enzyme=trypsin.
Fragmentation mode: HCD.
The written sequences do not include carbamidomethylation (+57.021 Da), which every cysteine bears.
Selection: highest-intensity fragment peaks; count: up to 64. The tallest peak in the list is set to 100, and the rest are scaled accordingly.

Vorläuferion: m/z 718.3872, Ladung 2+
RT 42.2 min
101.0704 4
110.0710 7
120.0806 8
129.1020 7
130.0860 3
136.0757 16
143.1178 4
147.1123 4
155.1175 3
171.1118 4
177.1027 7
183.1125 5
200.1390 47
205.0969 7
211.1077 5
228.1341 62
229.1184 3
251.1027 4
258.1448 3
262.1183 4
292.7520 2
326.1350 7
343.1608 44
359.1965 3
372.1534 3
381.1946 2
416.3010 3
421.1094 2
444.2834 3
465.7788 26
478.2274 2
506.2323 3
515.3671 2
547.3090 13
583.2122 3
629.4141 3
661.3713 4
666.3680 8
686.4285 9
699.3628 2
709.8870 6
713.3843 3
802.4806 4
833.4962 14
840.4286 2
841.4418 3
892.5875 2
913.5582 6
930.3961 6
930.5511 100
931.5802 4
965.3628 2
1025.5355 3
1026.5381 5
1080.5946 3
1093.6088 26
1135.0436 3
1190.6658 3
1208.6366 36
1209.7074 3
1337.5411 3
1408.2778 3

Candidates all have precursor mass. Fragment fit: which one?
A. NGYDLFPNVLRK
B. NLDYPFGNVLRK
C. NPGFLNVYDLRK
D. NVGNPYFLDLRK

Selected: B, NLDYPFGNVLRK. Match counts for b and y ions: 5 for A, 15 for B, 3 for C and 3 for D.

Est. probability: 0.99
Labelled peaks: 147.1123 = y1 | 416.3010 = y3 | 515.3671 = y4 | 629.4141 = y5 | 686.4285 = y6 | 833.4962 = y7 | 930.5511 = y8 | 465.7788 = y8 2+ | 1093.6088 = y9 | 547.3090 = y9 2+ | 1208.6366 = y10 | 661.3713 = y11 2+ | 228.1341 = b2 | 343.1608 = b3 | 506.2323 = b4 | 129.1020 = y1-H2O | 130.0860 = y1-NH3 | 211.1077 = b2-NH3 | 326.1350 = b3-NH3 | 200.1390 = a2 | 478.2274 = a4 | 177.1027 = int(FG-CO) | 205.0969 = int(FG) | 229.1184 = int(LD) | 120.0806 = immonium F | 136.0757 = immonium Y